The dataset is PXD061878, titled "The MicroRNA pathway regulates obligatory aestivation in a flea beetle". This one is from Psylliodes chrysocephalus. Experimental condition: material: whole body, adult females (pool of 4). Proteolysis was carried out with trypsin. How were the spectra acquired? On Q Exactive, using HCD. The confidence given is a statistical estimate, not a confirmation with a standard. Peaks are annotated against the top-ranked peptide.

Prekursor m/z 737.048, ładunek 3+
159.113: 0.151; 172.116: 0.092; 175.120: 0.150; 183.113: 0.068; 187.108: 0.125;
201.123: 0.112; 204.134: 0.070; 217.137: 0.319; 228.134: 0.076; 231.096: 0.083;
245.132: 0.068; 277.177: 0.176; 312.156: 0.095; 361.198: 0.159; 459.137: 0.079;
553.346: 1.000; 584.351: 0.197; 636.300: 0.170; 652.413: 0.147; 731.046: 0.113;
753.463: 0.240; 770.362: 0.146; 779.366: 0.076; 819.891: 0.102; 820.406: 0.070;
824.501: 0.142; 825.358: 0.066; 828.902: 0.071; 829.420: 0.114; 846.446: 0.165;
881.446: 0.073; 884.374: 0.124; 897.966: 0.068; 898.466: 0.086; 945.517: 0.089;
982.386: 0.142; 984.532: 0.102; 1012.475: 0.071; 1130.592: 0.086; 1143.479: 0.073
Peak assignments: {"y1": 175.120, "y5": 553.346, "y5²⁺": 277.177, "y6": 652.413, "y7": 753.463, "y8": 824.501, "y9": 984.532, "y16²⁺": 897.966, "b2": 187.108, "b8": 881.446, "b14²⁺": 779.366, "b15²⁺": 828.902, "b14-H2O²⁺": 770.362, "b15-H2O²⁺": 819.891, "a2": 159.113, "precursor-H2O³⁺": 731.046, "int. TV-H2O": 183.113, "int. TV": 201.123, "y16²⁺ M+1": 898.466}
First choice: SVIDHTLDKSEC[+57.0215]ATVPPAIR - 99%
Mods: carbamidomethylation on C12
Formula: C94H157N27O32S
Monoisotopic mass: 2208.1209 Da
Explained intensity: 57%
Bond coverage: 9 of 19
Taxon: Psylliodes chrysocephalus
Order not shown by the fragments: S1-V2, I3-D4, H5-D8, K9-E11, P16-I19